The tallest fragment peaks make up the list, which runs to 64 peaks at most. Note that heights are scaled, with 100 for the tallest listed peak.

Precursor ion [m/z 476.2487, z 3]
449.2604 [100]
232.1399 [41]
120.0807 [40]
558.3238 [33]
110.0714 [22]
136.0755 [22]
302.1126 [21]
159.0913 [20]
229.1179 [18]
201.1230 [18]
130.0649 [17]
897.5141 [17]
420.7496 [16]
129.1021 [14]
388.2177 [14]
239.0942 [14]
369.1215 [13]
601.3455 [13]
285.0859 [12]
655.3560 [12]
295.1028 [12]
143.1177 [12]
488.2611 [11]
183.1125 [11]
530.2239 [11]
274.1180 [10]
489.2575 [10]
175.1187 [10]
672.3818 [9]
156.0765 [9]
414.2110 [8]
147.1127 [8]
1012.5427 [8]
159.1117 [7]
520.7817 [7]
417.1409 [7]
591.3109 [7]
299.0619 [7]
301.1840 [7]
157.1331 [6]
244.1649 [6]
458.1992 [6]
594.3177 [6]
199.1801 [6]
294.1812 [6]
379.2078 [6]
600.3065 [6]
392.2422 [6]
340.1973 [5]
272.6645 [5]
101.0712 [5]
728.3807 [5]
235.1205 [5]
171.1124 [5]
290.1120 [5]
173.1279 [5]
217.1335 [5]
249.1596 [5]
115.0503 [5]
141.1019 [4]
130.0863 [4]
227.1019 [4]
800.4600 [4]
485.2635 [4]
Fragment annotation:
| m/z | ion |
|---|---|
| 147.11 | y1 |
| 244.16 | y2 |
| 301.18 | y3 |
| 388.22 | y4 |
| 558.32 | y6 |
| 800.46 | y7 |
| 897.51 | y8 |
| 449.26 | y8++ |
| 1012.54 | y9 |
| 229.12 | b2 |
| 530.22 | b4 |
| 129.10 | y1-H2O |
| 130.09 | y1-NH3 |
| 201.12 | a2 |
| 417.14 | int. DWD |
| 159.09 | W immonium |
Best candidate: LDWDPK[+114.0429]GISGPK
Certainty: 99%
PTMs: a diglycine remnant of ubiquitin on K6
Monoisotopic mass: 1425.7252 Da
Share of listed intensity explained: 37%
Bond coverage: 9 of 11
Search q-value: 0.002
Protein: Small ribosomal subunit protein uS3y (RPS3B, Q9M339)
Location: 190-201
Species: Arabidopsis thaliana
Order not shown by the fragments: L1-D2, G7-I8

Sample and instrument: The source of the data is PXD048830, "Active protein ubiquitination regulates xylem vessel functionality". The sample is from Arabidopsis thaliana. Digestion of the proteins employed trypsin. Mass spectrometer Q Exactive Plus, fragmentation HCD.